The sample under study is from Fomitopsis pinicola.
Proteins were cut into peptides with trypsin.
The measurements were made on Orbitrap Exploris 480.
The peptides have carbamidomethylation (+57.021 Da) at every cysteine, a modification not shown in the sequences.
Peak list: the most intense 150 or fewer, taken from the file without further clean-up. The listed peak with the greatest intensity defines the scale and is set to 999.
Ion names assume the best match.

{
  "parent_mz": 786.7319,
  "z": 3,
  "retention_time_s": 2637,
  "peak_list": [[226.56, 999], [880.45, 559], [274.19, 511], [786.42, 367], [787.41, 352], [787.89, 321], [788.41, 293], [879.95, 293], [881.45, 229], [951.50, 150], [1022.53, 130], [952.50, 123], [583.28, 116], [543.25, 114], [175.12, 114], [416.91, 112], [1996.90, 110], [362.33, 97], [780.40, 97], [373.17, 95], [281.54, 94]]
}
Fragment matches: 274.19 is y2, 879.95 is y18++, 951.50 is y9, 1022.53 is y10, 952.50 is y9 13C, 175.12 is y1, 373.17 is b4
Best match: LGSDNLAIDSVGGHAAPSHAVDVR, very likely, 90%
Modifications: none
Theoretical neutral mass: 2357.1724 Da
Bonds covered: 6 of 23
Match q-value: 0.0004
Protein: NADH-ubiquinone oxidoreductase 78 kDa subunit, mitochondrial (FOMPIDRAFT_161048, S8F480)